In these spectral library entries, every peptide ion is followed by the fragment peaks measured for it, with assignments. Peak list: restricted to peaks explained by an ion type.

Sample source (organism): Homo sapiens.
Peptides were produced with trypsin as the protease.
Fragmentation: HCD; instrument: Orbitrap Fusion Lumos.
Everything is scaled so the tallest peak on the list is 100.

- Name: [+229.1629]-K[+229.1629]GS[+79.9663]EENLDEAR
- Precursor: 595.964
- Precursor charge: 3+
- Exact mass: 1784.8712
#;mass/charge;int %;assignment
1;175.119;100;y_1
2;230.170;83;tag ion
3;246.156;83;y_2
4;375.199;60;y_3
5;158.092;47;y_1-17
6;543.303;27;b_6-98^2
7;657.357;25;b_8-98^2
8;229.130;21;y_2-17
9;357.239;19;b_3-98^2
10;486.281;18;b_5-98^2
11;322.728;14;b_2^2
12;421.760;10;b_4-98^2
13;357.188;10;y_3-18
14;717.352;10;y_6
15;294.218;10;b_1^2
16;490.225;9;y_4
17;700.326;8;y_6-17
18;603.309;8;y_5
19;245.077;7;int DE
20;846.392;7;y_7
21;1101.476;7;y_10-98
//
Conf.: secure

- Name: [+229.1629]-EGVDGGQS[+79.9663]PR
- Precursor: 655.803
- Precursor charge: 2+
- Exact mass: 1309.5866
#;mass/charge;int %;assignment
1;230.170;100;tag ion
2;272.172;33;y_2
3;175.119;33;y_1
4;630.330;20;b_4
5;583.295;20;y_6-98
6;359.213;13;b_1
7;255.145;12;y_2-17
8;416.235;11;b_2
9;487.308;8;a_3
10;331.218;7;a_1
11;744.373;7;b_6
12;687.352;7;b_5
13;515.303;7;b_3
14;854.414;5;b_7-18
15;606.814;5;parent-98^2
16;716.378;4;a_6
17;872.432;3;b_7
18;844.438;3;a_7
19;941.455;3;b_8-98
20;341.193;2;y_3-98
21;698.319;2;y_7-98
//
Conf.: secure

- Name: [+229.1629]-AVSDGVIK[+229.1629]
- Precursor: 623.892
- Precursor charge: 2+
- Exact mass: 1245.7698
#;mass/charge;int %;assignment
1;230.170;100;tag ion
2;301.207;40;b_1
3;602.335;30;b_4
4;376.276;29;y_1
5;273.213;26;a_1
6;659.356;24;b_5
7;400.276;18;b_2
8;489.360;17;y_2
9;645.450;16;y_4
10;730.430;16;a_6
11;758.425;13;b_6
12;372.281;10;a_2
13;487.307;6;b_3
14;847.508;4;y_6
15;359.156;4;int VSDG
16;871.508;4;b_7
17;260.088;3;int SDG
18;946.575;3;y_7
19;760.477;2;y_5
20;459.313;2;a_3
21;584.324;2;b_4-18
22;588.428;2;y_3
23;829.500;1;y_6-18
24;928.564;1;y_7-18
//
Conf.: secure